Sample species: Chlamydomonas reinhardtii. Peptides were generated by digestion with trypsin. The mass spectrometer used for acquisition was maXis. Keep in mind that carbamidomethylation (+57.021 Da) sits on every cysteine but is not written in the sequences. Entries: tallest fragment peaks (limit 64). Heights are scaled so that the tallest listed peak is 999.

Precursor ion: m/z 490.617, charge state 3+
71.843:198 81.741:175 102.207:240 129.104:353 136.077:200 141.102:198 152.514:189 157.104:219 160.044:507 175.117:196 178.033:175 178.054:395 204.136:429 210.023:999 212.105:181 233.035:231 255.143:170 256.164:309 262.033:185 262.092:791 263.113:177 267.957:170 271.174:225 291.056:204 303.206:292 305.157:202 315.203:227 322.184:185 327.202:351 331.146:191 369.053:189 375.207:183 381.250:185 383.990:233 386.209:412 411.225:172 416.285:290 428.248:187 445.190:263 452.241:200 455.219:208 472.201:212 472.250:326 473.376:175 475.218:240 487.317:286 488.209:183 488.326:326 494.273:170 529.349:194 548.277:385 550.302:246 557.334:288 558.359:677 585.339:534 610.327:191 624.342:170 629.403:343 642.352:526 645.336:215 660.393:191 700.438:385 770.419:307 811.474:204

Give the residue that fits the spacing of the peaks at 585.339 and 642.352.
The gap is 57.013, which matches glycine (G), residue mass 57.021.

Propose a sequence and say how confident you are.
KAASGGLGQAAAALVGK
How sure: 0.99
Alternatives: -

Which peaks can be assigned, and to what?
204.136 (y2), 303.206 (y3), 416.285 (y4), 487.317 (y5), 558.359 (y6), 629.403 (y7), 315.203 (y7 2+), 700.438 (y8), 271.174 (b3), 472.250 (b6), 585.339 (b7), 642.352 (b8), 770.419 (b9), 129.104 (y1-H2O), 811.474 (y9-NH3), 455.219 (b6-NH3), 624.342 (b8-H2O), 256.164 (AAL internal), 327.202 (AAAL internal)

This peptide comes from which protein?
Uncharacterized protein (CHLRE_10g442000v5, A0A2K3DAK5), residues 525 to 541.

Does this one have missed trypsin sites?
Missed cleavages: 1; C-terminal to K1.

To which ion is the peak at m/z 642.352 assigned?
That's b8 at m/z 642.352, in other words the first 8 residues (KAASGGLG), charge 1+.

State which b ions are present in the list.
b3, b6, b7, b8 and b9.